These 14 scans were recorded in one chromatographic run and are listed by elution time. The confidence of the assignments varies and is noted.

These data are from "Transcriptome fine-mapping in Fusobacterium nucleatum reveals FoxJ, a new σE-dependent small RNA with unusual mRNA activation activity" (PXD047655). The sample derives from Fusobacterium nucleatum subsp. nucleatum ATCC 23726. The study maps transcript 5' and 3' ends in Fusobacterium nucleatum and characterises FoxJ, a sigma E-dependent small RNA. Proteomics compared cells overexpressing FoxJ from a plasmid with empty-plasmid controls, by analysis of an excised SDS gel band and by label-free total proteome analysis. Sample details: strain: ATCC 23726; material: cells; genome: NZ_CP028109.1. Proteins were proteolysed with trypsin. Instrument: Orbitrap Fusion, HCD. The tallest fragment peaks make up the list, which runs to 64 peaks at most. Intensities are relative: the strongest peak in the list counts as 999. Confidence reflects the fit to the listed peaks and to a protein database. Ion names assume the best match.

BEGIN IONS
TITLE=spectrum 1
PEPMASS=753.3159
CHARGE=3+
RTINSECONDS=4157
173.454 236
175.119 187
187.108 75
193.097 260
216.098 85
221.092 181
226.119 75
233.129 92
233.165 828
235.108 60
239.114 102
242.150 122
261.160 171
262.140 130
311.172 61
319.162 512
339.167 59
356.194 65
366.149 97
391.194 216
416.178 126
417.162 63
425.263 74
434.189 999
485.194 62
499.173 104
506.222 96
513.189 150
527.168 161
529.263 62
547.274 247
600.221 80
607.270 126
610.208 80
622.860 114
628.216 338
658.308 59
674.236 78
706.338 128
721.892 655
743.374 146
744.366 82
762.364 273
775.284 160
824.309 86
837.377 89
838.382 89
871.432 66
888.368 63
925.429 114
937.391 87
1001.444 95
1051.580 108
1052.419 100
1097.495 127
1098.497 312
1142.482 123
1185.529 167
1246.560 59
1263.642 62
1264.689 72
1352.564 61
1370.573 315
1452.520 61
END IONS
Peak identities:
434.189: y4
233.165: a2
319.162: y3
1370.573: y12
762.364: y7
547.274: y5
261.160: b2
262.140: y2
416.178: y4-H2O
1142.482: y10
242.150: QI internal
925.429: y8
239.114: HT internal
216.098: SQ internal
417.162: y4-NH3
888.368: b8
529.263: y5-H2O
1352.564: y12-H2O
658.308: y6-NH3
Proposed sequence: IFDGGC[+57.0215]HTPMGC[+57.0215]YSQIN[+0.9840]GDK, fairly high, 90%
Bonds covered: 9 of 19
Species: Fusobacterium nucleatum
Stretches of unproven order: I1-F2, D3-T8, P9-M10, G11-C12, S14-Q15, D19-K20

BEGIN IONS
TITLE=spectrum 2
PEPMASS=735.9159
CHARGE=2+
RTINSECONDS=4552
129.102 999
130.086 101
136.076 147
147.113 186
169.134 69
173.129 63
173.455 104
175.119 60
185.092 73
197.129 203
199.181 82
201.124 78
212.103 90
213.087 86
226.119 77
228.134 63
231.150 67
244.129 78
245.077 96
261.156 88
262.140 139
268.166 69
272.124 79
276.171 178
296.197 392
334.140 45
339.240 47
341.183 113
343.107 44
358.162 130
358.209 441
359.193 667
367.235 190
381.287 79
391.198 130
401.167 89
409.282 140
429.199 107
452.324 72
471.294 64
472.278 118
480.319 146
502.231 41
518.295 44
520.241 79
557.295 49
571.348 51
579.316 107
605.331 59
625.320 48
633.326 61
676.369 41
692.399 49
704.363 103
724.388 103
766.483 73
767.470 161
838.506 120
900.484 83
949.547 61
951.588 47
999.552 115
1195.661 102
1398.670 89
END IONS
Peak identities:
129.102: y1-H2O
359.193: y3
296.197: PVV internal
367.235: APVV internal
147.113: y1
276.171: b2
767.470: y7
409.282: PVVI internal
262.140: y2
391.198: b3
358.162: DEI internal
838.506: y8
472.278: y4
999.552: b9
341.183: y3-H2O
429.199: DEIA internal
704.363: b6
1195.661: y11
130.086: y1-NH3
900.484: b8
520.241: b4
244.129: y2-H2O
268.166: APV internal
633.326: b5
605.331: a5
571.348: y5
951.588: y9
502.231: b4-H2O
676.369: a6
Proposed sequence: FKDEIAPVVIPN[+0.9840]K, fairly high, 95%
Bonds covered: 10 of 12
Species: Fusobacterium nucleatum
Stretches of unproven order: F1-K2, P7-V8

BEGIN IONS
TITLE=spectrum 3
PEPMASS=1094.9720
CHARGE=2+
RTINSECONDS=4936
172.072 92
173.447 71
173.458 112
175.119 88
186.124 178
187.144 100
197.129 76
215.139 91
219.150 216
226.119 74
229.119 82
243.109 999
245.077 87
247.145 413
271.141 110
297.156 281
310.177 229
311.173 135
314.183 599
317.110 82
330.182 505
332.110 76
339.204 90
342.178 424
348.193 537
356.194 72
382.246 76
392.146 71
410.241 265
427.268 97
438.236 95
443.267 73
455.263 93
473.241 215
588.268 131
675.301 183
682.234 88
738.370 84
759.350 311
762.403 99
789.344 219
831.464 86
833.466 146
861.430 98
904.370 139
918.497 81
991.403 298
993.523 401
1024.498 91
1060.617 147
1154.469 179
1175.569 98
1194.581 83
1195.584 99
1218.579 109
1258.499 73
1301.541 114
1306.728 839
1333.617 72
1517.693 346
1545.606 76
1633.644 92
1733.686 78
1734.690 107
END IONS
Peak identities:
243.109: b3
314.183: a4
342.178: b4
991.403: y8
310.177: y2
789.344: y6
473.241: y3
675.301: y5
1154.469: y9
904.370: y7
588.268: y4
1301.541: y10
271.141: GNV internal
1734.690: y14+i
427.268: a5
438.236: b5-NH3
455.263: b5
317.110: SDN internal
1733.686: y14
1545.606: y12
332.110: SDE internal
392.146: DEF internal
Proposed sequence: AGNVLTSDEFYSDNSDYYK isolated at M+1, high, 99%
Bonds covered: 13 of 18
Species: Fusobacterium nucleatum
Stretches of unproven order: A1-N3, T6-S7, D8-E9, Y18-K19

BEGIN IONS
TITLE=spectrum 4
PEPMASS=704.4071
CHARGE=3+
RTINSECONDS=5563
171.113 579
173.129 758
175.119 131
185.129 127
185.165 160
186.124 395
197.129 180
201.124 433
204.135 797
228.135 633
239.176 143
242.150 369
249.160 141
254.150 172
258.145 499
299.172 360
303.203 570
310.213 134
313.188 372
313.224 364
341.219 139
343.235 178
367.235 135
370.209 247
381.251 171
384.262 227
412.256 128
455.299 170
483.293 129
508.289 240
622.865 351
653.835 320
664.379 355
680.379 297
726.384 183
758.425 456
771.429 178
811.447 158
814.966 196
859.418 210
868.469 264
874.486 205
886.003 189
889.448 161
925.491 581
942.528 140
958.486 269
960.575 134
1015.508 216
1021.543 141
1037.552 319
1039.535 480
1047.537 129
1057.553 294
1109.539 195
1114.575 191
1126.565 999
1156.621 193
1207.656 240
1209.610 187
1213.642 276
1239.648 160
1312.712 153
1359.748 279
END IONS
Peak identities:
204.135: y2
758.425: y13^2
186.124: y2-H2O
299.172: b3
384.262: a4
874.486: y8
814.966: y14^2
455.299: a5
483.293: b5
412.256: b4
185.129: b2
Proposed sequence: AINLAIDKNK[+57.0215]VIQLAMNGK, very low, 20%; AINLAIDK[+57.0215]NKVIQLAMNGK, very low, 15%
The peaks do not settle the modification site.

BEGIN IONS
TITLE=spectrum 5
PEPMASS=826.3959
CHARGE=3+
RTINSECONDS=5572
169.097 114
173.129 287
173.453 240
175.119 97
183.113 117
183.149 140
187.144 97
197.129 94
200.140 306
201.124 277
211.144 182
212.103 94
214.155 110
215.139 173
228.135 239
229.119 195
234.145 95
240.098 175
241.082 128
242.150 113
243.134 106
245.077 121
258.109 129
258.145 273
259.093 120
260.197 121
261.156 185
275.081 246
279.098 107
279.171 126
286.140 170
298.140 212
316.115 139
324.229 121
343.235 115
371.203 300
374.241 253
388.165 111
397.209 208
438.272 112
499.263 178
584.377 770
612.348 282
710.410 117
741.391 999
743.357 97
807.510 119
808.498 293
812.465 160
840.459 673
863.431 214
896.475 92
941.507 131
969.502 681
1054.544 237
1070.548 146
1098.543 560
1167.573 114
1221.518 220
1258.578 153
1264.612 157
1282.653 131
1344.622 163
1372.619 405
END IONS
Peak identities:
374.241: y3
240.098: b2-H2O
1264.612: y10
258.109: b2
241.082: b2-NH3
260.197: y2
Proposed sequence: EQYDEALAYKFELENEENIK isolated at M+2, low, 55%

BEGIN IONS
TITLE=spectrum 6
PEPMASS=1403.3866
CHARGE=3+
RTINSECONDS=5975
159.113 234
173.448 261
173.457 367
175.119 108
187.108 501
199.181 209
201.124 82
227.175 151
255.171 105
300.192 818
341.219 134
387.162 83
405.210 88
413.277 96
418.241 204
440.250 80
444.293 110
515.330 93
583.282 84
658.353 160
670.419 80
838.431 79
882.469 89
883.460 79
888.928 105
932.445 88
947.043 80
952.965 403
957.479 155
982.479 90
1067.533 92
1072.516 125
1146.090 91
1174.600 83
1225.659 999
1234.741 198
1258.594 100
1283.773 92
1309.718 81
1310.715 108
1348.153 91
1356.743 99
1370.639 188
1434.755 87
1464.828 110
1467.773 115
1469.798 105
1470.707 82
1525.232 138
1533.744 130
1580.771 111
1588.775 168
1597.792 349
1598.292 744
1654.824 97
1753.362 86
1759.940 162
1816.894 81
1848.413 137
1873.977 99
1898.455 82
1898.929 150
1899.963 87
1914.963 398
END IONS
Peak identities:
300.192: b3
1598.292: y28^2+i
187.108: b2
952.965: y16^2
1597.792: y28^2
159.113: a2
418.241: y3
1588.775: y28-H2O^2
413.277: b4
1067.533: y18^2
1348.153: y23^2
882.469: b9-H2O
1753.362: y31-NH3^2
583.282: PGSVQN internal
1174.600: y20^2
387.162: DRD internal
883.460: b9-NH3
Proposed sequence: SVIITGNNTIPTSTIMSELTTKPGSVQNYNNLREDRDK isolated at M+1, low, 60%

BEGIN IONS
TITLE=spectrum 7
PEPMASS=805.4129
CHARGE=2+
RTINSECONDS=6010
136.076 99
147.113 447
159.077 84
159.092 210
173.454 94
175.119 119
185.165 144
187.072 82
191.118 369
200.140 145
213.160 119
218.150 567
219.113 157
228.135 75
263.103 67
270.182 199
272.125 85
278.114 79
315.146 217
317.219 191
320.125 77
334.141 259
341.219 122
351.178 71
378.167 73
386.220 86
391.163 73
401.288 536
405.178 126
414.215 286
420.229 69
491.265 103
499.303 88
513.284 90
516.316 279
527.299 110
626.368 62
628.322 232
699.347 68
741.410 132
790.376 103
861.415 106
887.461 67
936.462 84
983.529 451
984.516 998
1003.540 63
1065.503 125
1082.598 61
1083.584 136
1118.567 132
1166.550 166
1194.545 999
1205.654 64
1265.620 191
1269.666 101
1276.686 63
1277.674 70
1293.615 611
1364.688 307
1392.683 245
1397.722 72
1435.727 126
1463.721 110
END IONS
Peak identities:
1194.545: b10
1293.615: b11
218.150: y2
147.113: y1
1364.688: a12
334.141: b3
1392.683: b12
270.182: VVA internal
317.219: y3
1265.620: a11
1166.550: a10
200.140: y2-H2O
405.178: b4
1435.727: a13
1065.503: b9
1463.721: b13
936.462: b8
159.077: a2
187.072: b2
1205.654: y10
1276.686: y11
Proposed sequence: N[+0.9840]AFAFLRDEEVVAK, high, 99%
Bonds covered: 9 of 13
Species: Fusobacterium nucleatum
Stretches of unproven order: N1-A2, F5-D8

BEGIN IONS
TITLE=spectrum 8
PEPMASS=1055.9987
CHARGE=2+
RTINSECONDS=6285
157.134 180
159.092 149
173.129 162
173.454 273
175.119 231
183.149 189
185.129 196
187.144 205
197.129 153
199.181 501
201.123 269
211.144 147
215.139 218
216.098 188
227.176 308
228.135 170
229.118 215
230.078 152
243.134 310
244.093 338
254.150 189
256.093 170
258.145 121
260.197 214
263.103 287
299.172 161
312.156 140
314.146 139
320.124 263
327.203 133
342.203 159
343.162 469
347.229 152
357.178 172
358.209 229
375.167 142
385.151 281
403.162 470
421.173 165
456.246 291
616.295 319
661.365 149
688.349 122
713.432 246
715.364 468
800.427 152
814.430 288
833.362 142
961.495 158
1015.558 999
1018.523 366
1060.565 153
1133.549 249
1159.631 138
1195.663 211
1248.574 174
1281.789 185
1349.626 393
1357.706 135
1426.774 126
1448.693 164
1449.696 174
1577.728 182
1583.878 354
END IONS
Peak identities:
403.162: b4-H2O
715.364: y7
1349.626: y13
1018.523: y10
616.295: y6
814.430: y8
263.103: b2
320.124: b3
1133.549: y11
260.197: y2
1577.728: y15
1449.696: y14+i
1248.574: y12
421.173: b4
1448.693: y14
342.203: IEV internal
961.495: y9
347.229: y3
Proposed sequence: FDGTIEVTDDGFVVN[-17.0265]GDSIK, medium, 70%

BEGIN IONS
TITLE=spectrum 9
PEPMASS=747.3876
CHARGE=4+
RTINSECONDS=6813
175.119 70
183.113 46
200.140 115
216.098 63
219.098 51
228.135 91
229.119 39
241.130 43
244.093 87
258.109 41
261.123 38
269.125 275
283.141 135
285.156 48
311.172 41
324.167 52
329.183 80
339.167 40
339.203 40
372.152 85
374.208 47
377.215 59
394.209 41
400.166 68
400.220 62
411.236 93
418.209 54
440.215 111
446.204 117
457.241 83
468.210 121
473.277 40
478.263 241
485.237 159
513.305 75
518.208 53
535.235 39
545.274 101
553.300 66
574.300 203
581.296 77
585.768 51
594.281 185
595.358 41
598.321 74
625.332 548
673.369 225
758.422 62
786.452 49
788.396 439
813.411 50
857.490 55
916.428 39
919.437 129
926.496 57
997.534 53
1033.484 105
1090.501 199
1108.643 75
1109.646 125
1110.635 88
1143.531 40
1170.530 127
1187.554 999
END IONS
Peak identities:
1187.554: y10
625.332: y5
788.396: y6
269.125: PGN internal
478.263: y4
1090.501: y9
594.281: y10^2
485.237: b5
919.437: y7
1170.530: y10-NH3
468.210: b5-NH3
200.140: NI-CO internal
1033.484: y8
228.135: NI internal
244.093: EN internal
372.152: b4
457.241: a5
329.183: LSQ internal
581.296: b6-NH3
598.321: b6
175.119: y1
400.166: PGNM internal
216.098: SQ internal
400.220: SQIA internal
377.215: y3
926.496: b9
997.534: b10
585.768: y10-NH3^2
813.411: b8
258.109: b3
311.172: LSQ-H2O internal
Proposed sequence: GAENILSQIAIKP[+15.9949]GQYVPGNMYFTTTR isolated at M+1, high, 99%
Bonds covered: 16 of 26
Species: Fusobacterium nucleatum
Stretches of unproven order: G1-E3, S7-Q8, I11-V17

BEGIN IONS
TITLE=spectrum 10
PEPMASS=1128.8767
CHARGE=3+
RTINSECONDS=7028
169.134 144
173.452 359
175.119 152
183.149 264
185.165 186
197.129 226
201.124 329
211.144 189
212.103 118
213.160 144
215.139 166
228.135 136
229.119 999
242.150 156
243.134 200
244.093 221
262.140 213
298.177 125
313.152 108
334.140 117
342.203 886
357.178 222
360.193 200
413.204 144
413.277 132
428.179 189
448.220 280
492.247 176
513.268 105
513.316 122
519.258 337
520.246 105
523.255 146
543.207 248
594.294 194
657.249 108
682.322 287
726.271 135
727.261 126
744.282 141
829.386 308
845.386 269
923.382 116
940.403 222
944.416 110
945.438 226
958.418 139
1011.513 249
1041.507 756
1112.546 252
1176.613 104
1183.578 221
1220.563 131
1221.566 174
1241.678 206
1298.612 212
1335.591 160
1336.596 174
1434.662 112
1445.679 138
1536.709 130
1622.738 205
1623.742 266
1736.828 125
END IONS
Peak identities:
229.119: b2
342.203: b3
1041.507: y8
519.258: y4
201.124: a2
682.322: y5
448.220: y3
845.386: y6
1112.546: y9
543.207: PNTDD internal
1183.578: y10
262.140: y2
1298.612: y11
360.193: PVY internal
594.294: PVYYA internal
428.179: PNTD internal
523.255: PVYY internal
1445.679: y12
298.177: PLS internal
334.140: AFD internal
657.249: PNTDDN internal
313.152: PNT internal
Proposed sequence: VELVPNTDDNSITPLSNGAFDAAPVYYAWDK isolated at M+2, low, 50%; VELVPNTDDNSITPLSN[+0.9840]GAFDAAPVYYAWDK isolated at M+1, very low, 30%; VELVPNTDDN[+0.9840]SITPLSNGAFDAAPVYYAWDK isolated at M+1, very low, 5%; VELVPN[+0.9840]TDDNSITPLSNGAFDAAPVYYAWDK isolated at M+1, very low, 5%
Deamidation and a 13C precursor both add about 1 Da.
Species: Fusobacterium nucleatum

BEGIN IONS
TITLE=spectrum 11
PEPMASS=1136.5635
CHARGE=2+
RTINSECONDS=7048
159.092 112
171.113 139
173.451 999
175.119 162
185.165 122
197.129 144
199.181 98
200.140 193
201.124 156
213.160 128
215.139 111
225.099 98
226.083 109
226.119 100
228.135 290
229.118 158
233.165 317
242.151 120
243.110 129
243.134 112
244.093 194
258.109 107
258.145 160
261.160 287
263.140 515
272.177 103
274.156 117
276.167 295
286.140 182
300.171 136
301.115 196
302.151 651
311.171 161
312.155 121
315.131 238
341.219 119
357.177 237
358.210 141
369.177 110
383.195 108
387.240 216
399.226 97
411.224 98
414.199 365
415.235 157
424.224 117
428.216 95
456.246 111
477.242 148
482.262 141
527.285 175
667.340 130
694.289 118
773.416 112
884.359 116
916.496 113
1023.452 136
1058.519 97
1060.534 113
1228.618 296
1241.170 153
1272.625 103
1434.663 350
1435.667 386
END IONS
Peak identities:
276.167: y2
175.119: y1
667.340: y5
243.110: b2
226.083: b2-NH3
225.099: b2-H2O
1058.519: y8
Proposed sequence: QNIGENTELLTYIDLYDTR isolated at M+1, low, 60%

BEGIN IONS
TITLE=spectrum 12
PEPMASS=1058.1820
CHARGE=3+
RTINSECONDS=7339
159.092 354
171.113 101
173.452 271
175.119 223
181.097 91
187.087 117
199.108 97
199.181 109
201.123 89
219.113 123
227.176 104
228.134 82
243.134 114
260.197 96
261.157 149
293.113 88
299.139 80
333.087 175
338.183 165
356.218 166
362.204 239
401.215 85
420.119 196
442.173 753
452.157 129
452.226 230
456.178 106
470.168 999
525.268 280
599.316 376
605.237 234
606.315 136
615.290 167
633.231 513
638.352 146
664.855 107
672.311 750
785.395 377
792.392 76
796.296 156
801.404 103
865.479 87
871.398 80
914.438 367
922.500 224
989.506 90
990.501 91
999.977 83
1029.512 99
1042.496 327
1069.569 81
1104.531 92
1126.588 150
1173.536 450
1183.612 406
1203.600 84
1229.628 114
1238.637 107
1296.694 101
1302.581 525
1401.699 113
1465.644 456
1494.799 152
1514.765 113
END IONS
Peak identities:
1183.612: y12
159.092: imm. W
525.268: y4
362.204: y3
922.500: y9
1494.799: y15
1126.588: y11
261.157: y2
638.352: y5
219.113: b2
1296.694: y13
865.479: y8
1069.569: y10
871.398: b9-NH3
Proposed sequence: FAVNNGEGVAWLSC[+57.0215]GDPTLGGFGGGLLYTNK isolated at M+1, medium, 70%; FAVNN[+0.9840]GEGVAWLSC[+57.0215]GDPTLGGFGGGLLYTNK, very low, 15%
Deamidation and a 13C precursor both add about 1 Da.
Species: Fusobacterium nucleatum

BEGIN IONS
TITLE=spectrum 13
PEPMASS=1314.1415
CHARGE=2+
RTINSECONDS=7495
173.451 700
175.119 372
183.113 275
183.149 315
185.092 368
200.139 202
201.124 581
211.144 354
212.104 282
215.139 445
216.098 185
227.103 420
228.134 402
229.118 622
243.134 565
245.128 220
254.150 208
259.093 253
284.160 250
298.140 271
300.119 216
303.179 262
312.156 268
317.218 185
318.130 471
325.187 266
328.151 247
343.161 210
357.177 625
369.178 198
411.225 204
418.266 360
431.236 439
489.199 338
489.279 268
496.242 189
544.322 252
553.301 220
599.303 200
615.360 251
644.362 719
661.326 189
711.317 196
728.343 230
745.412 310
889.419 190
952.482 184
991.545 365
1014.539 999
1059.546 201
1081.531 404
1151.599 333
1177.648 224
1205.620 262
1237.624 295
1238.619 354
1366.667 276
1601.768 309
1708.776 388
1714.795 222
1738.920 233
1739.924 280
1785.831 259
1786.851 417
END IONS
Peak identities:
357.177: b3
243.134: b2
215.139: a2
431.236: y4
1081.531: y10
175.119: y1
1238.619: y12+i
1237.624: y12
1366.667: y13
303.179: y3
1785.831: y17
544.322: y5
615.360: y6
728.343: b6
1714.795: y16
599.303: b5
711.317: b6-NH3
952.482: y9
Proposed sequence: LENLEEIANSFEGVESSYAIQAGR isolated at M+1, high, 99%
Bonds covered: 15 of 23
Species: Fusobacterium nucleatum
Stretches of unproven order: L1-E2, L4-E5, N9-F11, G13-V14, S16-Y18, A22-G23

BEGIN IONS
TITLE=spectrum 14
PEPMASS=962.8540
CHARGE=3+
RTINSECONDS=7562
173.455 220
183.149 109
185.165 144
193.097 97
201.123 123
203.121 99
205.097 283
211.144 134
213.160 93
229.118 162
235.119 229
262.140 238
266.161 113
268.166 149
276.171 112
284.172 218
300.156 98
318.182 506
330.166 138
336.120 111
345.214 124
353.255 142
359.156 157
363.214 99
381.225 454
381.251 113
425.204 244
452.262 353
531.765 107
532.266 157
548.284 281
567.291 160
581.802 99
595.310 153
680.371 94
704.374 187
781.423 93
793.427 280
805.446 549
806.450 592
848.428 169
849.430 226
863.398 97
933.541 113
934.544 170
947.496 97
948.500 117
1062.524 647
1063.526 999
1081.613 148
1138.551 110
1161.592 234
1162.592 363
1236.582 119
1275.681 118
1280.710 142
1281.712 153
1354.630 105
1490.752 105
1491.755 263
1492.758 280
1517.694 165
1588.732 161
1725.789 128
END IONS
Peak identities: none
Proposed sequence: none found